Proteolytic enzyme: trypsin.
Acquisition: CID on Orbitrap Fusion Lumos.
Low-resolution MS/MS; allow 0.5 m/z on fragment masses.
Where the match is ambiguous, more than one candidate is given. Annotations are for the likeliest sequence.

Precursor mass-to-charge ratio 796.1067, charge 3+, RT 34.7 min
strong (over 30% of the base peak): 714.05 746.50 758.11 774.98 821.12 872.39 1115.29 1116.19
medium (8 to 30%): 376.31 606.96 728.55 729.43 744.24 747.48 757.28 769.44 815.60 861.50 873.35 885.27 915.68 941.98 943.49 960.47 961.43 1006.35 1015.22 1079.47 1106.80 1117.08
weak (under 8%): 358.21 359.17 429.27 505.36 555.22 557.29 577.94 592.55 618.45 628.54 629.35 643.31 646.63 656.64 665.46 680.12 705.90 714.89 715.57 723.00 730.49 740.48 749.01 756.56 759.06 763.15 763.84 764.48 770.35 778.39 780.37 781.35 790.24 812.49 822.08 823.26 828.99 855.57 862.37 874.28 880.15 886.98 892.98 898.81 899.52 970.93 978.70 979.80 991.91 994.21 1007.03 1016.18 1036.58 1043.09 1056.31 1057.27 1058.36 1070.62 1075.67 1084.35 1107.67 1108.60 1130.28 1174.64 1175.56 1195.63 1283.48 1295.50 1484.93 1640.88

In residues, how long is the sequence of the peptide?
The peptide has 17 residues.

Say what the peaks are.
{"758.11": "y11²⁺", "821.12": "b13²⁺", "714.05": "b11²⁺", "872.39": "b6", "746.50": "y4", "1015.22": "y16²⁺", "960.47": "y6", "757.28": "b5", "873.35": "b6+i", "1006.35": "b16²⁺ or y16-H2O²⁺", "729.43": "y4-NH3 or a5", "747.48": "y4+i", "815.60": "y12²⁺", "961.43": "y6+i", "915.68": "y14²⁺", "376.31": "y1", "885.27": "b14²⁺", "606.96": "b9²⁺", "941.98": "b15²⁺", "728.55": "y4-H2O", "943.49": "b7", "861.50": "y5", "505.36": "y2", "557.29": "b3", "618.45": "y3", "1075.67": "y7", "880.15": "y13²⁺", "1174.64": "y8", "429.27": "b2", "862.37": "y5+i", "1640.88": "b13"}

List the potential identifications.
(tmt)-QAQAEDALRVDVDQLEK(tmt) (0.99)

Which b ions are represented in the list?
b2, b3, b5, b6, b7, b9, b11, b13, b14 and b15.

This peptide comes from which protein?
Centromere protein X (CENPX, A8MT69), residues 56 to 72.

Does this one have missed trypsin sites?
Total missed: 1 (after R9).